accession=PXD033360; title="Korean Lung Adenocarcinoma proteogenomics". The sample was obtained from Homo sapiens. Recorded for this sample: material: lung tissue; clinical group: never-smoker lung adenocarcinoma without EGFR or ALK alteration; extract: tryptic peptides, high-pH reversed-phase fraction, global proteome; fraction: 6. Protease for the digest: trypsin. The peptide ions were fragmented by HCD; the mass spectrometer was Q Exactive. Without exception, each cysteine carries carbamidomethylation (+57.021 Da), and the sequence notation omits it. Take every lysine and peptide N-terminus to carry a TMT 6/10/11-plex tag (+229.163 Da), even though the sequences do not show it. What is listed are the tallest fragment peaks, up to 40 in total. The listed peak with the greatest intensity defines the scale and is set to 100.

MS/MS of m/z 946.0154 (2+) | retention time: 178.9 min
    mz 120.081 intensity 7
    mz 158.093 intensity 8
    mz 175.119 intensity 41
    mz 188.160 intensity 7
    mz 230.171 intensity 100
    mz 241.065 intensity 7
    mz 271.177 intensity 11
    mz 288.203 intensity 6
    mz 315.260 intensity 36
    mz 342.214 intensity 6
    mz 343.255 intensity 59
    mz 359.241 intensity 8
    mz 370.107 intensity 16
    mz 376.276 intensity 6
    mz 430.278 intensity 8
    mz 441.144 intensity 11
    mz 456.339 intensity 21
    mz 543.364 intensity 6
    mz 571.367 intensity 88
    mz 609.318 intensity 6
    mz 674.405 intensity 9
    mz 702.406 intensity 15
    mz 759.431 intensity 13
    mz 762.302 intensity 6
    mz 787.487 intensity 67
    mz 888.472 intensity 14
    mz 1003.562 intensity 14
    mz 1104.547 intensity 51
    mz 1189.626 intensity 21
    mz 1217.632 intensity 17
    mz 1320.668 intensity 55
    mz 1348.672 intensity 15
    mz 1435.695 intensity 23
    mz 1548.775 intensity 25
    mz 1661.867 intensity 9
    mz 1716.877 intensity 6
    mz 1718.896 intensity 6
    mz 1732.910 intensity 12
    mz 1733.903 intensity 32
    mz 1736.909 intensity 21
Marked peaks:
y1 +R: 175.119
y2 +L: 288.203
y3 +A: 359.241
y4 +A: 430.278
y5 +L: 543.364
y6 +M: 674.405
y7 +L: 787.487
y9 +TD: 1003.562
y11 +GE: 1189.626
y12 +M: 1320.668
y13 +D: 1435.695
y14 +L: 1548.775
b1 +L: 343.255
b2 +L: 456.339
b3 +D: 571.367
b4 +M: 702.406
b5 +G: 759.431
b6 +E: 888.472
b8 +TD: 1104.547
b9 +L: 1217.632
b10 +M: 1348.672
y1-NH3: 158.093
y2-NH3: 271.177
y3-NH3: 342.214
a1: 315.260
whole tag: 230.171
Best candidate: LLDMGETDLMLAALR
Certainty: 99%
Runners-up: none in contention
PTMs: only the fixed ones; Molecular formula: C79[13C]4H144N19[15N]O25S2; Calculated mass: 1890.0157 Da; Mass error: +0.3 ppm; Backbone bonds with an ion: 13 of 14; From protein: Protein unc-45 homolog A (UNC45A, Q9H3U1); Location: 203-217; Species: Homo sapiens; Measured neutral mass: 1890.016 Da